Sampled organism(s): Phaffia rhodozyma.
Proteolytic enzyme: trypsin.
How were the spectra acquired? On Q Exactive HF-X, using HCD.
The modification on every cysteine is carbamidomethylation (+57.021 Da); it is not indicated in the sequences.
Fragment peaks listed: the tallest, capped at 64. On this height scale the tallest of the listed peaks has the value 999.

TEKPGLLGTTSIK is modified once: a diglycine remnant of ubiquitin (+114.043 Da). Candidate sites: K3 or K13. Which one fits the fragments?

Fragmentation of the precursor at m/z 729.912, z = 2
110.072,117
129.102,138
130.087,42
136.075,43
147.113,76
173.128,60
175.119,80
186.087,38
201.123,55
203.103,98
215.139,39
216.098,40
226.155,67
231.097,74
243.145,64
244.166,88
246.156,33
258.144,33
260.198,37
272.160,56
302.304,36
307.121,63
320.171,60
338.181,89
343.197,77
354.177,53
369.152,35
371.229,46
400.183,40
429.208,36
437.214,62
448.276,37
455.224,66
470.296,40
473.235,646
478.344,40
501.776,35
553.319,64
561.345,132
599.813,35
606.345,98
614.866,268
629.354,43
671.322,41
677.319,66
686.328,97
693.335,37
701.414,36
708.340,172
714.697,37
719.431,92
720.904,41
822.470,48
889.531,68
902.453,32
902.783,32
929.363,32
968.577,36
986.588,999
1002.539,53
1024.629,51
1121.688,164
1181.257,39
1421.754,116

Result: site K3, TEK(gg)PGLLGTTSIK. Checked against b3 at 473.235, y7 at 719.431 and y10 at 986.588: K3 fits, no fit for K13.

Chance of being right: 99%
Fragment ions:
y1: 147.113
y2: 260.198
y4: 448.276
y6: 606.345
y7: 719.431
y9: 889.531
y10: 986.588
y11++: 614.866
b2: 231.097
b3: 473.235
y1-H2O: 129.102
y1-NH3: 130.087
y7-H2O: 701.414
y10-H2O: 968.577
b3-H2O: 455.224
a2: 203.103
parent-H2O++: 720.904
int. SI-CO: 173.128
int. SI: 201.123
int. LGT: 272.160